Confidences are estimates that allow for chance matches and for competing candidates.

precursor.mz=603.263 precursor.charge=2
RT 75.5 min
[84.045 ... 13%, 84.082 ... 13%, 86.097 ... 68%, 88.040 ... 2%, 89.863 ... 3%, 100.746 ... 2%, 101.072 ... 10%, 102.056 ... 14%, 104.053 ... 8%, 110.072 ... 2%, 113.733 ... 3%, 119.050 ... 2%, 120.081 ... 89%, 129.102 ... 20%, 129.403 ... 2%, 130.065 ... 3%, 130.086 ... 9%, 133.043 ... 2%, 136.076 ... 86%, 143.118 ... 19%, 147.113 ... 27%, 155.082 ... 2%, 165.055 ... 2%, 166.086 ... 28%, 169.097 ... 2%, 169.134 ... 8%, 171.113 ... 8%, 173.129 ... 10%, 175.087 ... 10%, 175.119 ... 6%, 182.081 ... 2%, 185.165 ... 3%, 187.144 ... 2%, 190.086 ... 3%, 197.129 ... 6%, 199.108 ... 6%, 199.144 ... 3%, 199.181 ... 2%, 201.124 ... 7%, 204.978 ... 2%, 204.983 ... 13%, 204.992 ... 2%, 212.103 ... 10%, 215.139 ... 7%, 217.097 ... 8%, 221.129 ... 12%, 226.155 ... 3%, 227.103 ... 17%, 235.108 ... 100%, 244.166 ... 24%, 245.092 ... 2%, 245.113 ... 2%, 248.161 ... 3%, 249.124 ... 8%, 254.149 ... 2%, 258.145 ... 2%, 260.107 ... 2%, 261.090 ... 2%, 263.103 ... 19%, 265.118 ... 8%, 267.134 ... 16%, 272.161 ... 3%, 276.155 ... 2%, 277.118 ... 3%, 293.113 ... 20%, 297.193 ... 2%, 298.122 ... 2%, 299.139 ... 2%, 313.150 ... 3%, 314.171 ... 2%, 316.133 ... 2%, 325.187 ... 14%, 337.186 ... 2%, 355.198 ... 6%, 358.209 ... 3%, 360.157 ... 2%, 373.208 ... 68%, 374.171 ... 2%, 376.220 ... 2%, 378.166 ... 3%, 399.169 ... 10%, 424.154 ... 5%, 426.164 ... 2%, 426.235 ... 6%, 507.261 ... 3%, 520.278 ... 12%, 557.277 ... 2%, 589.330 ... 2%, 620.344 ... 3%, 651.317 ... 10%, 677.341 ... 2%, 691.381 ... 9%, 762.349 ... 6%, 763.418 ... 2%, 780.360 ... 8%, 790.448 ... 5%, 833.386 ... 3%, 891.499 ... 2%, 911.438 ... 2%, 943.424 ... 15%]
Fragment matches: y1 +K (147.113), y2 +E (276.155), y3 +P (373.208), y4 +F (520.278), y5 +M (651.317), y6 +E (780.360), y7 +Y (943.424), b2 +DF (263.103), b3 +Y (426.164), y1-H2O (129.102), y1-NH3 (130.086), y2-H2O (258.145), y3-H2O (355.198), y6-H2O (762.349), b2-H2O (245.092), a1 (88.040), a2 (235.108), int. PE-CO (199.108), int. PE (227.103), int. EM (261.090), int. YE-CO (265.118), int. YE (293.113), int. FPE (374.171), int. YEM (424.154), Imm-E-H2O (84.045), Imm-K-NH3 (84.082), Imm-E (102.056), Imm-M (104.053), Imm-F (120.081), Imm-Y (136.076)
Call: DFYEMFPEK [0.99]
Mods: none
Calculated monoisotopic mass: 1204.5111 Da
Matched intensity: 58%
Order not shown by the fragments: D1-F2

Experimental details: Enzyme: trypsin. Spectra from Q Exactive.